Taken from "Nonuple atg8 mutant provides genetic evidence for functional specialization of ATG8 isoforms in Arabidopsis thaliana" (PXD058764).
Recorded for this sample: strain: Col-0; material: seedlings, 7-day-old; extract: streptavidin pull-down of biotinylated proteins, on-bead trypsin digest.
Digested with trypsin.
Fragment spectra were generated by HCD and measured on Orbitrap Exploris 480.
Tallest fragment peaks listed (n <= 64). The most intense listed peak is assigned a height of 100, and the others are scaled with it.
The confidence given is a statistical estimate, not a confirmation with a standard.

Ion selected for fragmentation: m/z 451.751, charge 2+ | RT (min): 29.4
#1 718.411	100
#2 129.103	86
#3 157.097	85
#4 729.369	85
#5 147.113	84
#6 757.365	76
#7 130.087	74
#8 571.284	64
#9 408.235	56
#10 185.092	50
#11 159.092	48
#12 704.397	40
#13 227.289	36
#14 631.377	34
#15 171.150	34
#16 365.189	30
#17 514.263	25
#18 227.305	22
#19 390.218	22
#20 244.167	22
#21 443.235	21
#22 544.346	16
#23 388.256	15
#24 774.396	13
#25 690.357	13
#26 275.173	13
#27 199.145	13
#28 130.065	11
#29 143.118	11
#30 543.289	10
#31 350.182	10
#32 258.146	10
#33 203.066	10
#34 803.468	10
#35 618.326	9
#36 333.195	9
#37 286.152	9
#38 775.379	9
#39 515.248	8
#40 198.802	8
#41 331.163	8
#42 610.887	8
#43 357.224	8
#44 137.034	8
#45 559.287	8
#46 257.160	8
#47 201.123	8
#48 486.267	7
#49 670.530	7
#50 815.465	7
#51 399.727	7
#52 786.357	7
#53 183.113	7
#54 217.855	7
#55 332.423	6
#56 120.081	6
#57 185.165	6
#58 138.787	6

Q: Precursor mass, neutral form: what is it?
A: The value is 901.487 Da, the product of (m/z − 1.00728) and 2.

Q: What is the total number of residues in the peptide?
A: Number of residues: 9.

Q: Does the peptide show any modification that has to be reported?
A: No, nothing to report.

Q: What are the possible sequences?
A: SPSSGVLQK (secure)

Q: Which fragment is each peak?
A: 147.113 y1 | 275.173 y2 | 388.256 y3 | 244.167 y4^2+ | 544.346 y5 | 631.377 y6 | 718.411 y7 | 815.465 y8 | 408.235 y8^2+ | 185.092 b2 | 515.248 b6 | 129.103 y1-H2O | 130.087 y1-NH3 | 257.160 y2-H2O | 258.146 y2-NH3 | 157.097 a2 | 443.235 parent-NH3^2+ | 331.163 internal SSGV